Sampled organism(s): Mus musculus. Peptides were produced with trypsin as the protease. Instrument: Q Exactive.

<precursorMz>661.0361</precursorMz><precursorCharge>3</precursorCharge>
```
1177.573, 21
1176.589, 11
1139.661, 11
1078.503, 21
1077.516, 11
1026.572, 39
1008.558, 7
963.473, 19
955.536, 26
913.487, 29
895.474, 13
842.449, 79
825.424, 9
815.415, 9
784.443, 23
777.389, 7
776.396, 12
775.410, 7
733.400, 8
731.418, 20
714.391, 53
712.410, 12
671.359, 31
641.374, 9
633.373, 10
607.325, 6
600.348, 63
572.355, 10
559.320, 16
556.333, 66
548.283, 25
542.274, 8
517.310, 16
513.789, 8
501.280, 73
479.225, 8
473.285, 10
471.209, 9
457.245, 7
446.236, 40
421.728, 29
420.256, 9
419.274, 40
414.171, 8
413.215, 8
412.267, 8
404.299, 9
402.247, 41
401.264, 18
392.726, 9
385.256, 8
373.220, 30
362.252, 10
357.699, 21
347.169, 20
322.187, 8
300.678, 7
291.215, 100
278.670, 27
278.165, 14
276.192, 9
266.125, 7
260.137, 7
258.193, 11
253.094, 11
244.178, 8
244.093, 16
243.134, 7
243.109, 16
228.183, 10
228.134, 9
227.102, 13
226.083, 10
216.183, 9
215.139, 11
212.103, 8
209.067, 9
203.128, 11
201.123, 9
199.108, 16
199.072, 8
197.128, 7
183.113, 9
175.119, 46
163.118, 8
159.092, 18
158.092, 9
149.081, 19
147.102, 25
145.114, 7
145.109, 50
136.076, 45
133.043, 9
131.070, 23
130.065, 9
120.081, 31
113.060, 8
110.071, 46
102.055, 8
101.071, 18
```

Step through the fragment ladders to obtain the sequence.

The neutral mass is 1980.086 Da for the 3+ precursor at m/z 661.0361.

Reading the y ions from the C-terminus, with water plus a proton (19.018) as the start:
y1 291.215: +272.197 = K(+144.10)
y2 419.274: +128.059 = Q
y3 556.333: +137.059 = H
y4 671.359: +115.026 = D
y5 784.443: +113.084 = L/I
y6 913.487: +129.044 = E
y7 1026.572: +113.085 = L/I
y8 1139.661: +113.089 = L/I
From the last y ion up to MH+: 841.43 = a gap, not read here

Series: b; read from: N-terminus; start: a proton (1.007):
b1 258.193: +257.186 = L/I with the terminal +144.10
b2 373.220: +115.027 = D
b3 501.280: +128.060 = Q
b4 600.348: +99.068 = V
b5 714.391: +114.043 = N
b6 842.449: +128.058 = Q
b7 955.536: +113.087 = L/I

With a calculated mass of 1980.088 Da, [iTRAQ4plex]-IDQVNQLLELDHQK[iTRAQ4plex] is the matched peptide. Caveat: nothing in these steps tells L from I.

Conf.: 0.99
Matched peaks: 291.22 y1 | 842.45 b6 | 501.28 b3 | 556.33 y3 | 600.35 b4 | 714.39 b5 | 145.11 cleaved tag | 110.07 imm(H) | 402.25 y2-NH3 | 419.27 y2 | 1026.57 y7 | 671.36 y4 | 373.22 b2 | 913.49 y6 | 278.67 y3++ | 955.54 b7 | 784.44 y5 | 401.26 y2-H2O | 101.07 imm(Q) | 244.09 DQ internal | 243.11 NQ internal | 895.47 y6-H2O | 1139.66 y8 | 253.09 DH internal | 215.14 LE-CO internal | 258.19 b1 | 572.36 a4 | 473.29 a3 | 392.73 y5++ | 825.42 b6-NH3 | 228.13 QV internal | 102.06 imm(E) | 513.79 y7++ | 1008.56 y7-H2O | 266.13 HQ internal | 243.13 LE internal | 457.25 y6++